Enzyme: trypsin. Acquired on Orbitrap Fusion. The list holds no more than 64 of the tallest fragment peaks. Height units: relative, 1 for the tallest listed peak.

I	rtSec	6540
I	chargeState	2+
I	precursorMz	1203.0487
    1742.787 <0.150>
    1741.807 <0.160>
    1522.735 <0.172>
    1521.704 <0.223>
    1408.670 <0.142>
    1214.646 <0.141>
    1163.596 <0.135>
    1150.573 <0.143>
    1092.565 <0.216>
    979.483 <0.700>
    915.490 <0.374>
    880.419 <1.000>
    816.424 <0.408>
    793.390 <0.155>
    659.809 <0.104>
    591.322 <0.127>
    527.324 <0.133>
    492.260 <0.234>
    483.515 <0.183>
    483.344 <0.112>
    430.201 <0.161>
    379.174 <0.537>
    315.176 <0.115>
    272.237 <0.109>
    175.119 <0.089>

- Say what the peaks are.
  y1 +R = 175.12, y3 +GM(+15.99) = 379.17, y4 +I = 492.26, y5 +V = 591.32, y7 +SD = 793.39, y8 +S = 880.42, y9 +V = 979.48, y10 +I = 1092.57, y11 +A = 1163.60, y14 +NED = 1521.70, y16 +GY = 1741.81, b5 = 430.20, y3-CH4SO = 315.18, y8-CH4SO = 816.42, y9-CH4SO = 915.49

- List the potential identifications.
  AAASESFGYNEDAIVSSDVIGM(+15.99)R
Certainty: firm
Next best: none

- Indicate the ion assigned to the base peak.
  It is y8 at m/z 880.419: the last 8 residues (SSDVIGMR), charge 1+.

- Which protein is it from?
  Glyceraldehyde-3-phosphate dehydrogenase (gap, A0ABV1D812, Enterocloster hominis), residues 272 to 294.

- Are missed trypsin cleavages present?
  The peptide contains none.

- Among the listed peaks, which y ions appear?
  y1, y3, y4, y5, y7, y8, y9, y10, y11, y14 and y16.